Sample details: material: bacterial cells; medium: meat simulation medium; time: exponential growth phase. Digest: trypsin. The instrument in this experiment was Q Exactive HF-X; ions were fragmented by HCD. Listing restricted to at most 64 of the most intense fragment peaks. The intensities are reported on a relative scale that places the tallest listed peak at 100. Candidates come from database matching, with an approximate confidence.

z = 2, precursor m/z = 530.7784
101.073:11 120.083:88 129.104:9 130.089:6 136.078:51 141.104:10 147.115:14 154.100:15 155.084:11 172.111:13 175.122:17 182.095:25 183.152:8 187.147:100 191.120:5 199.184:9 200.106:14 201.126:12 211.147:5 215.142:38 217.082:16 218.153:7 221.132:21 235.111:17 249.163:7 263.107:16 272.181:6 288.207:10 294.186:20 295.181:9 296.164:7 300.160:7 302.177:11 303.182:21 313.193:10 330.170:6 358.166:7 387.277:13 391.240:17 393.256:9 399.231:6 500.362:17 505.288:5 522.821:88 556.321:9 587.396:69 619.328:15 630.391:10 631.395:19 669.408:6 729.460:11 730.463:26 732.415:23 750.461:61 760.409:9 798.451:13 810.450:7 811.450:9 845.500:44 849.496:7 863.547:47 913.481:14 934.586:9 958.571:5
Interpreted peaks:
- y_1, 147.12
- y_2, 294.19
- y_3, 393.26
- y_4, 556.32
- y_5, 669.41
- y_6, 798.45
- y_7, 913.48
- b_2, 263.11
- y_1-H2O, 129.10
- y_1-NH3, 130.09
- a_2, 235.11
- internal DEL, 358.17
- Imm-F, 120.08
- Imm-Y, 136.08
Peptide call: FDELYVFK - 99%
Monoisotopic mass: 1059.5277 Da
Matched intensity: 23%
Cleavages seen: 7 of 7
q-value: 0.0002
Order taken from the database: none